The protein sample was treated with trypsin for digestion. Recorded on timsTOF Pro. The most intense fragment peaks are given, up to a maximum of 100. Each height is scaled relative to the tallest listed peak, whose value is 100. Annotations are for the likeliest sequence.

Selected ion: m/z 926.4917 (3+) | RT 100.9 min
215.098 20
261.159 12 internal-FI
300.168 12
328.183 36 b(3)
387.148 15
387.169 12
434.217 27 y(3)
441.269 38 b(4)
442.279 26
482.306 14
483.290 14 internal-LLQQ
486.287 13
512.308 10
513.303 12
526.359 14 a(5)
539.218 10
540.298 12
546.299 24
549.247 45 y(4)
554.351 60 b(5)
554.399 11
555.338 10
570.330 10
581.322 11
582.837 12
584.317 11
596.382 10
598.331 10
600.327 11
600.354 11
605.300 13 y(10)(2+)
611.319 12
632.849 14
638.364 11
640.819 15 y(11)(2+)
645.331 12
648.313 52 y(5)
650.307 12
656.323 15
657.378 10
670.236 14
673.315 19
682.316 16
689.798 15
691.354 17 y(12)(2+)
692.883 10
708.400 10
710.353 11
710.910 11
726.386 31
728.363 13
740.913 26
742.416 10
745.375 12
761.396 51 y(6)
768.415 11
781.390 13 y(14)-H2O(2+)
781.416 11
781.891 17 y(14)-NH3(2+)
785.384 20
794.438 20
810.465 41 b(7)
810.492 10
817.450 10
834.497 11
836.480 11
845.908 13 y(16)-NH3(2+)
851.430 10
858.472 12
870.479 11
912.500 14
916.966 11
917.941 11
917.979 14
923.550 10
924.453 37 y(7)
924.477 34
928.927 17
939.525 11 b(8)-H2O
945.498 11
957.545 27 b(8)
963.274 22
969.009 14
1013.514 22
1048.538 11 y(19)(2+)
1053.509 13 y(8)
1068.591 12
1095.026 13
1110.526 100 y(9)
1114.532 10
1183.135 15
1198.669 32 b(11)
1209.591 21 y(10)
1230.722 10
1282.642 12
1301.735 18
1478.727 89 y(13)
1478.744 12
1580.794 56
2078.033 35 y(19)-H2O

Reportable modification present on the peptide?
Yes, list carbamidomethylation on C23.

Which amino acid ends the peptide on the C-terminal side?
R (arginine).

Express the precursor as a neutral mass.
2776.453 Da, obtained as 3 × (m/z − 1.00728).

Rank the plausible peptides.
DVLLLQQFIGATPTAVGEYLVDC(+57.02)VR
Reliability: 0.99

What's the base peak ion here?
What appears at m/z 1110.526 is y(9), namely the last 9 residues (GEYLVDCVR), charge 1+.

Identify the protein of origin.
Nothepsin (A0A8C1KUW5, Cyprinus carpio), residues 300 to 324 (not unique: other genes encoding it, 2).

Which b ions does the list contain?
b3, b4, b5, b7, b8 and b11.

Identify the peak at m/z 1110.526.
m/z 1110.526 is due to y(9), that is, the last 9 residues (GEYLVDCVR), charge 1+.